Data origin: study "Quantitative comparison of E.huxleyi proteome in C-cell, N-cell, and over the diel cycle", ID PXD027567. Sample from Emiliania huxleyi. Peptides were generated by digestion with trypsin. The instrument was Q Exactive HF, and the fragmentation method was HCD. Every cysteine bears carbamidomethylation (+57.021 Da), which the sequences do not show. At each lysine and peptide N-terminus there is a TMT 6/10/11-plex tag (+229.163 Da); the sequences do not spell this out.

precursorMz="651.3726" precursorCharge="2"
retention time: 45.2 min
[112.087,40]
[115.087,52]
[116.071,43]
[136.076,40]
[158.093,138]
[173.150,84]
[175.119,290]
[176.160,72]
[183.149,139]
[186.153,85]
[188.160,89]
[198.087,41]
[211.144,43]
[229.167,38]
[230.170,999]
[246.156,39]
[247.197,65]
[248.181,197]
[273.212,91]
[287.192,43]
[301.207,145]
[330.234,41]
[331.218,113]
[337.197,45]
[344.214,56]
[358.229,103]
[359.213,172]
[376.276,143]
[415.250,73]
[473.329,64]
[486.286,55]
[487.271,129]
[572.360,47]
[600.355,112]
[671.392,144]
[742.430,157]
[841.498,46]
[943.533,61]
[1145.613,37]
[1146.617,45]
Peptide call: EQLAAVQSAR (very strong)
Modified residues: only the fixed ones
Formula: C52[13C]4H97N16[15N]O18
Monoisotopic mass: 1300.7302 Da
Ion assignments:
ion	m/z
y1 +R	175.119
y2 +A	246.156
y9	943.533
b1 +E	359.213
b2 +Q	487.271
b3 +L	600.355
b4 +A	671.392
b5 +A	742.430
b6 +V	841.498
y1-NH3	158.093
a1	331.218
a3	572.360
imm R-NH3	112.087
tag ion	230.170